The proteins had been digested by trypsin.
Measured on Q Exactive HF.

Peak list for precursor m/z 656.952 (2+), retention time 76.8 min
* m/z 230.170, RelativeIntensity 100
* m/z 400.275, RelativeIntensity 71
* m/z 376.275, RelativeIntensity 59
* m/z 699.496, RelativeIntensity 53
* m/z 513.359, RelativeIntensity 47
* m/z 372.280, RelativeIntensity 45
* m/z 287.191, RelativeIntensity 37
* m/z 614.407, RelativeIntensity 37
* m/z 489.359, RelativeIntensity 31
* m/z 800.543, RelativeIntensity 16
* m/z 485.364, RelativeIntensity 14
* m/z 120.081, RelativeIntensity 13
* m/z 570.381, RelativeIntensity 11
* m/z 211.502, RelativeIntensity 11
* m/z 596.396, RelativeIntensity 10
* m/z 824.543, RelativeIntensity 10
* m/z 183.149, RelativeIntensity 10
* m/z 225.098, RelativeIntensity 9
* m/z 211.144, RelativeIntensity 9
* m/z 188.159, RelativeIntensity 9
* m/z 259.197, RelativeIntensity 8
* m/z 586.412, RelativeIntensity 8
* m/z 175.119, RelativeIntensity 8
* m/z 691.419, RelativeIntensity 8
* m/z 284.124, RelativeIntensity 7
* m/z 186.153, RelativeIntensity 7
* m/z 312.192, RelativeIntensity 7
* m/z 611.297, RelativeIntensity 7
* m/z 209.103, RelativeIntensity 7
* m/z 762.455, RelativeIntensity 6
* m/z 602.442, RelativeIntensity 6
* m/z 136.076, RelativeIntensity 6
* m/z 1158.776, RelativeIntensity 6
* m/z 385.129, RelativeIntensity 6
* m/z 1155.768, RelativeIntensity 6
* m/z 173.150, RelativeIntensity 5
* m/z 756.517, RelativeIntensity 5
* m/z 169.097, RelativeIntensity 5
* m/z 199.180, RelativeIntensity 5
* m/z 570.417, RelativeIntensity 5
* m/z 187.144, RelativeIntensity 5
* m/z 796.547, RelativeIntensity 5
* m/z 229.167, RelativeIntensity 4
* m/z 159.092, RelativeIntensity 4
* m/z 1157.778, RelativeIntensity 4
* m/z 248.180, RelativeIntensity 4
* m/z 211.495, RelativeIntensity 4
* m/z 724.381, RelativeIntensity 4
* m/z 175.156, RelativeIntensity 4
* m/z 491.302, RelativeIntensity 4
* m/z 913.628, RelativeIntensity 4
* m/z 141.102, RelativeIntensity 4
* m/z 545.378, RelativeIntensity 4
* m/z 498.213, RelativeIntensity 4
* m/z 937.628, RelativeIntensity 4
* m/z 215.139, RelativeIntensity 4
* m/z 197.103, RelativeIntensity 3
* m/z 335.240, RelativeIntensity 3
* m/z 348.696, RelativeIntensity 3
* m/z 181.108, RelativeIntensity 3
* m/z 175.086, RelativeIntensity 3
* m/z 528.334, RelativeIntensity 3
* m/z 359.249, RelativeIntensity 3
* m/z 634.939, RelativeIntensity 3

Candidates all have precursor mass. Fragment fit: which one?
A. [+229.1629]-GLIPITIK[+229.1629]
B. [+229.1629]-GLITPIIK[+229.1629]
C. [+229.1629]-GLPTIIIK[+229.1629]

B

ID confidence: 99%
Fragment annotation:
mz,ion
230.170,cleaved tag
400.275,b2
376.275,y1
699.496,y4
513.359,b3
372.280,a2
287.191,b1
614.407,b4
489.359,y2
800.543,y5
485.364,a3
596.396,b4-H2O
824.543,b6
183.149,internal PI-CO
211.144,internal PI
259.197,a1
586.412,a4
312.192,internal ITP
602.442,y3
187.144,internal IT-CO
796.547,a6
913.628,y6
937.628,b7
215.139,internal IT
359.249,y1-NH3